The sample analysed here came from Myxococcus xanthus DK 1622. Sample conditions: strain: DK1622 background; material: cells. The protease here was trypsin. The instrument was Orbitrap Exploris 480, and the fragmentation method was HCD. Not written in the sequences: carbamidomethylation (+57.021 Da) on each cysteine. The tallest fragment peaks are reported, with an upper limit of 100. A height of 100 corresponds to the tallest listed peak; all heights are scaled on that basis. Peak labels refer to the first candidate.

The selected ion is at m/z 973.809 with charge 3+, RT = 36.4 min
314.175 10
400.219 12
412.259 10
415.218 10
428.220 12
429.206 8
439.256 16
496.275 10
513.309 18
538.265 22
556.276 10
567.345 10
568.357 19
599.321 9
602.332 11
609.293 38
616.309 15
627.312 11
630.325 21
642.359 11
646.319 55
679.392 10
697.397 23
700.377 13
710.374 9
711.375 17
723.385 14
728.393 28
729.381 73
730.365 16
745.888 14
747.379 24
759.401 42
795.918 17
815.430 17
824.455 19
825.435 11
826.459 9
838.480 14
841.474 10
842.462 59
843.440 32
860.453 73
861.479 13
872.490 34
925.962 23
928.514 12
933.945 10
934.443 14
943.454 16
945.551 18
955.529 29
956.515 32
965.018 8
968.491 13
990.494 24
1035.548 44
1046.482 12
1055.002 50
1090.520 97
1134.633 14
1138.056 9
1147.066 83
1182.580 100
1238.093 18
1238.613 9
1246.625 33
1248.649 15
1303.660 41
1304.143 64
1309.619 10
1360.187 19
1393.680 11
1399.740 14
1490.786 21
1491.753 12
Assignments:
646.319 y6
759.401 y7
872.490 y8
1035.548 y9
1134.633 y10
1248.649 y11
795.918 y14++
860.453 y15++
925.962 y16++
990.494 y17++
1055.002 y18++
1090.520 y19++
1147.066 y20++
1182.580 y21++
1246.625 y22++
1303.660 y23++
1360.187 y24++
314.175 b3
428.220 b4
556.276 b5
627.312 b6
616.309 y11-NH3++
1046.482 y18-NH3++
1138.056 y20-H2O++
1238.093 y22-NH3++
538.265 b5-H2O
609.293 b6-H2O
723.385 b7-NH3
933.945 b17-H2O++
934.443 b17-NH3++
400.219 a4
599.321 a6
Best match: EALNQALAEEMERDANVYLIGEEVGR
Chance of being right: 99%
Mods: none | Monoisotopic mass: 2918.4080 Da | Share of listed intensity explained: 54% | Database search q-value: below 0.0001 | Organism: Myxococcus xanthus | Measured neutral mass: 2918.405 Da | Residues the ladder does not order: E1-A2, R13-A15, G21-R26